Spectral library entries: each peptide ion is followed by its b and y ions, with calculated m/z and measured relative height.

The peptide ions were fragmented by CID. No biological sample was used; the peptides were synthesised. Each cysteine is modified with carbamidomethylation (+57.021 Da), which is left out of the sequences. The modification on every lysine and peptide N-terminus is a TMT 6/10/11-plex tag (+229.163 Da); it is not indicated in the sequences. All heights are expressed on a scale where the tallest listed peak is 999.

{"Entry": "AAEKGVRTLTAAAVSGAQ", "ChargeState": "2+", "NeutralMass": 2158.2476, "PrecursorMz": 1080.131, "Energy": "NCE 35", "ions": [[362.167, 10, "y4+"], [372.244, 10, "b2+"], [461.235, 10, "y5+"], [501.287, 40, "b3+"], [532.273, 20, "y6+"], [692.937, 70, "b9++"], [743.461, 90, "b10++"], [775.394, 10, "y9+"], [778.980, 190, "b11++"], [814.498, 410, "b12++"], [829.991, 80, "y15++"], [850.017, 719, "b13++"], [858.545, 80, "b4+"], [888.479, 10, "y10+"], [894.512, 20, "y16++"], [899.551, 689, "b14++"], [915.566, 40, "b5+"], [930.031, 80, "y17++"], [943.067, 390, "b15++"], [971.578, 519, "b16++"], [989.526, 20, "y11+"], [1007.096, 999, "b17++"], [1014.635, 60, "b6+"], [1145.627, 50, "y12+"], [1170.736, 30, "b7+"], [1244.696, 20, "y13+"], [1271.784, 20, "b8+"], [1301.717, 70, "y14+"], [1384.868, 40, "b9+"], [1485.915, 20, "b10+"], [1556.952, 40, "b11+"], [1627.990, 50, "b12+"], [1658.975, 40, "y15+"], [1699.027, 30, "b13+"], [1788.018, 20, "y16+"], [1798.095, 30, "b14+"], [1859.055, 30, "y17+"], [1885.127, 10, "b15+"]]}

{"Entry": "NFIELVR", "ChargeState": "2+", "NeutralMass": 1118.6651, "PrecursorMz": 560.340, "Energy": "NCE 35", "ions": [[175.119, 230, "y1+"], [258.661, 10, "y4++"], [274.187, 20, "y2+"], [344.213, 140, "b1+"], [387.271, 589, "y3+"], [388.737, 80, "y6++"], [491.282, 170, "b2+"], [516.314, 60, "y4+"], [604.366, 210, "b3+"], [629.398, 110, "y5+"], [733.408, 999, "b4+"], [776.466, 180, "y6+"], [846.492, 679, "b5+"], [945.561, 450, "b6+"]]}

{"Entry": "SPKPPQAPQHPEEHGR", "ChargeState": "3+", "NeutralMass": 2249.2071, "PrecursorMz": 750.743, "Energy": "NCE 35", "ions": [[317.202, 241, "b1+"], [362.672, 103, "y6++"], [369.199, 276, "y3+"], [386.260, 241, "b3++"], [414.255, 103, "b2+"], [431.202, 172, "y7++"], [483.313, 34, "b5++"], [498.242, 241, "y4+"], [543.757, 103, "y9++"], [547.342, 586, "b6++"], [579.276, 172, "y10++"], [582.861, 758, "b7++"], [627.284, 276, "y5+"], [631.387, 241, "b8++"], [643.305, 896, "y11++"], [691.832, 172, "y12++"], [695.416, 448, "b9++"], [724.337, 999, "y6+"], [763.946, 310, "b10++"], [771.513, 482, "b3+"], [861.396, 207, "y7+"], [876.994, 310, "b12++"], [918.987, 69, "y14++"], [941.515, 689, "b13++"], [965.618, 34, "b5+"], [967.513, 758, "y15++"], [1010.044, 69, "b14++"], [1038.555, 276, "b15++"], [1086.508, 551, "y9+"], [1093.677, 103, "b6+"], [1157.545, 241, "y10+"], [1164.714, 69, "b7+"], [1382.656, 34, "y12+"], [1389.825, 34, "b9+"], [1479.709, 276, "y13+"], [1526.884, 69, "b10+"]]}

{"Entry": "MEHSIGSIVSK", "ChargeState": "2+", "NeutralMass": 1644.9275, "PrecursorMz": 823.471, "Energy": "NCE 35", "ions": [[361.211, 290, "b1+"], [376.276, 539, "y1+"], [442.729, 40, "b6++"], [463.308, 929, "y2+"], [466.803, 10, "y7++"], [486.245, 30, "b7++"], [490.253, 899, "b2+"], [510.319, 30, "y8++"], [562.376, 779, "y3+"], [578.848, 70, "y9++"], [592.321, 20, "b9++"], [627.312, 619, "b3+"], [635.837, 30, "b10++"], [643.369, 120, "y10++"], [675.460, 340, "y4+"], [714.344, 819, "b4+"], [762.492, 390, "y5+"], [827.428, 100, "b5+"], [884.450, 250, "b6+"], [932.598, 639, "y7+"], [971.482, 170, "b7+"], [1019.630, 999, "y8+"], [1084.566, 260, "b8+"], [1156.689, 879, "y9+"], [1183.634, 430, "b9+"], [1270.666, 120, "b10+"], [1285.731, 270, "y10+"]]}

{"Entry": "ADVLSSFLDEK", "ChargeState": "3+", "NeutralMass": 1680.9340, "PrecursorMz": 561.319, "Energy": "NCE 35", "ions": [[253.163, 15, "y2++"], [301.207, 30, "b1+"], [367.218, 106, "y4++"], [376.276, 999, "y1+"], [416.234, 30, "b2+"], [440.753, 106, "y5++"], [484.269, 106, "y6++"], [505.318, 500, "y2+"], [515.303, 91, "b3+"], [527.785, 30, "y7++"], [584.327, 61, "y8++"], [620.345, 893, "y3+"], [628.387, 166, "b4+"], [633.861, 30, "y9++"], [691.374, 15, "y10++"], [715.419, 136, "b5+"], [733.429, 348, "y4+"], [802.451, 121, "b6+"], [880.498, 45, "y5+"], [949.519, 166, "b7+"], [967.530, 30, "y6+"], [1062.603, 76, "b8+"], [1177.630, 30, "b9+"]]}

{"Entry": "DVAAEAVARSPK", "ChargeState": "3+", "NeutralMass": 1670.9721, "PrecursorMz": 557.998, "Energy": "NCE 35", "ions": [[188.642, 10, "y1++"], [237.168, 30, "y2++"], [280.684, 10, "y3++"], [345.197, 160, "b1+"], [376.276, 260, "y1+"], [443.787, 60, "y6++"], [444.266, 80, "b2+"], [473.328, 400, "y2+"], [479.306, 999, "y7++"], [515.303, 120, "b3+"], [543.827, 70, "y8++"], [560.361, 20, "y3+"], [579.346, 50, "y9++"], [586.340, 210, "b4+"], [600.333, 120, "b10++"], [614.864, 190, "y10++"], [648.859, 40, "b11++"], [664.398, 440, "y11++"], [715.382, 519, "b5+"], [716.462, 170, "y4+"], [786.419, 260, "b6+"], [787.499, 110, "y5+"], [885.488, 90, "b7+"], [886.567, 40, "y6+"], [956.525, 50, "b8+"], [957.604, 40, "y7+"]]}

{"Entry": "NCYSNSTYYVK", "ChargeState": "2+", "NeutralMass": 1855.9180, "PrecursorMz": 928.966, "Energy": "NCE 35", "ions": [[344.213, 182, "b1+"], [376.276, 999, "y1+"], [475.344, 575, "y2+"], [504.244, 394, "b2+"], [638.407, 666, "y3+"], [667.307, 454, "b3+"], [677.348, 61, "y9++"], [754.339, 303, "b4+"], [801.471, 545, "y4+"], [868.382, 484, "b5+"], [902.518, 515, "y5+"], [955.414, 242, "b6+"], [989.551, 333, "y6+"], [1056.462, 394, "b7+"], [1103.593, 333, "y7+"], [1190.625, 666, "y8+"], [1219.525, 484, "b8+"], [1353.689, 303, "y9+"], [1382.588, 666, "b9+"], [1481.657, 696, "b10+"], [1513.719, 212, "y10+"]]}

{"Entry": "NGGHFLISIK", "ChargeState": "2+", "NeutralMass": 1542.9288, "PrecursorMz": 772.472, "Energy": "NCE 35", "ions": [[344.213, 210, "b1+"], [371.695, 80, "b5++"], [376.276, 999, "y1+"], [401.235, 100, "b2+"], [428.237, 40, "b6++"], [458.256, 160, "b3+"], [475.318, 430, "y6++"], [484.779, 30, "b7++"], [489.360, 220, "y2+"], [528.295, 50, "b8++"], [543.847, 20, "y7++"], [576.392, 859, "y3+"], [584.837, 20, "b9++"], [595.315, 420, "b4+"], [600.869, 10, "y9++"], [689.476, 500, "y4+"], [742.383, 380, "b5+"], [802.560, 370, "y5+"], [855.467, 440, "b6+"], [949.628, 350, "y6+"], [968.552, 559, "b7+"], [1055.583, 130, "b8+"], [1086.687, 350, "y7+"], [1143.709, 60, "y8+"], [1168.668, 320, "b9+"], [1200.730, 210, "y9+"]]}